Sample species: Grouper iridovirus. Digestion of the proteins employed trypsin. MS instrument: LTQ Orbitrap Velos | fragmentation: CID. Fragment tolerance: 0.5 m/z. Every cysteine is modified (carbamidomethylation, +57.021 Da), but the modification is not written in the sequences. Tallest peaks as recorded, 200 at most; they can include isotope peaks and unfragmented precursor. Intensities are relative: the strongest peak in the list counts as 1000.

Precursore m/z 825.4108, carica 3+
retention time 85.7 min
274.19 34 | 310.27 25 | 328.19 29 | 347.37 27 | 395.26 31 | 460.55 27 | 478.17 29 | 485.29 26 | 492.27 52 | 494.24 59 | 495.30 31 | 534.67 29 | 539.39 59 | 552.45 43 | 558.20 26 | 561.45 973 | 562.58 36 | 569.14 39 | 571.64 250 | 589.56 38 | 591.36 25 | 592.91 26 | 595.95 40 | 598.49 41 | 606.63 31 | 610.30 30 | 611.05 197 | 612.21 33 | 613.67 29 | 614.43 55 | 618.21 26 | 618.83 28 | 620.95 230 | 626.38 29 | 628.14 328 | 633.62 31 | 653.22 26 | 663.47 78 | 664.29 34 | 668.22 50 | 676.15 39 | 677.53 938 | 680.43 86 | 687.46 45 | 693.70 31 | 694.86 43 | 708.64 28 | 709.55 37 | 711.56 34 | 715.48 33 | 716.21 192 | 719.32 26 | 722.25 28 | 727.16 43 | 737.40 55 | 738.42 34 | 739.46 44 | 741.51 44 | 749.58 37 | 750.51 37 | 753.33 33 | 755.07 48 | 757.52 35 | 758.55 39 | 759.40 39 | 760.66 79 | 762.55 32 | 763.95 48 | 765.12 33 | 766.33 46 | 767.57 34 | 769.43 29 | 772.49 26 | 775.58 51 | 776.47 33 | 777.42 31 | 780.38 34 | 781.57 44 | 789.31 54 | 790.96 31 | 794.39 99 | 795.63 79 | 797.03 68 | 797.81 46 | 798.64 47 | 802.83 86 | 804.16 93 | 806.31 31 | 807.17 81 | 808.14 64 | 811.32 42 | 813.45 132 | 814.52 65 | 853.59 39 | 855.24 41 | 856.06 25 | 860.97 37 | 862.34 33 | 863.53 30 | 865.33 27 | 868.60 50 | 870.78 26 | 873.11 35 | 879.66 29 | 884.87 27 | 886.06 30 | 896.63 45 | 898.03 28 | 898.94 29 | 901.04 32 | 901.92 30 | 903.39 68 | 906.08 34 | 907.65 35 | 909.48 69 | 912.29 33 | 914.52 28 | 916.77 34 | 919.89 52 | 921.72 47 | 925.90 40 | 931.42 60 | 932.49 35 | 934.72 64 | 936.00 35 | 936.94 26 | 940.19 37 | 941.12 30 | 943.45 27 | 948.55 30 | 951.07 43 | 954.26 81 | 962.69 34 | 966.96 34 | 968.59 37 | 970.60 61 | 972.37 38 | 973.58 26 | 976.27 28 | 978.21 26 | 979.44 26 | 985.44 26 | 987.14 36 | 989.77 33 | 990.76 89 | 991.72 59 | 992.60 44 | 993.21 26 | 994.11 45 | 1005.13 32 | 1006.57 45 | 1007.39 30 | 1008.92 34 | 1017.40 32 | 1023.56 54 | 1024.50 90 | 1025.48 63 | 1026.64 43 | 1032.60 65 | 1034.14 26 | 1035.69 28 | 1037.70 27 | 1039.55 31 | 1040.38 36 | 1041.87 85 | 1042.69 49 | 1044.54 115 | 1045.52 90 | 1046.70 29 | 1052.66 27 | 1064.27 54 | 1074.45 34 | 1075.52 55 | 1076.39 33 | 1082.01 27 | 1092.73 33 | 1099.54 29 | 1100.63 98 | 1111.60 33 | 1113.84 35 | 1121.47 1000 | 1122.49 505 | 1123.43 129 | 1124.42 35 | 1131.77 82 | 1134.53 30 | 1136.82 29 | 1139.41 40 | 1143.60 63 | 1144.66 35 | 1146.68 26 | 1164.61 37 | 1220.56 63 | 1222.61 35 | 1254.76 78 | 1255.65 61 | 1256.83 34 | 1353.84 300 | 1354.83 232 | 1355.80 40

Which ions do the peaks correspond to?
680.43 [y5], 737.40 [y6], 794.39 [y7], 909.48 [y8], 1024.50 [y9], 1121.47 [y10], 561.45 [y10++], 1220.56 [y11], 611.05 [y11++], 716.21 [y13++], 1041.87 [y19++], 759.40 [b7], 931.42 [b9], 1044.54 [b10], 571.64 [b11++], 1254.76 [b12], 628.14 [b12++], 1353.84 [b13], 677.53 [b13++], 990.76 [b19++], 738.42 [y6 M+1], 932.49 [b9 M+1], 1025.48 [y9 M+1], 1045.52 [b10 M+1], 1122.49 [y10 M+1], 1255.65 [b12 M+1], 1354.83 [b13 M+1]

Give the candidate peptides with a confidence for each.
GYGDPIRGDLPIVPDDGGWFATR, probability 99%

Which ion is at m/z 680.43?
For m/z 680.43, the assignment is y5: the last 5 residues (WFATR), charge 1+.

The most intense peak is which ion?
Ion: y10. m/z: 1121.47. Corresponds to the last 10 residues (PDDGGWFATR), charge 1+.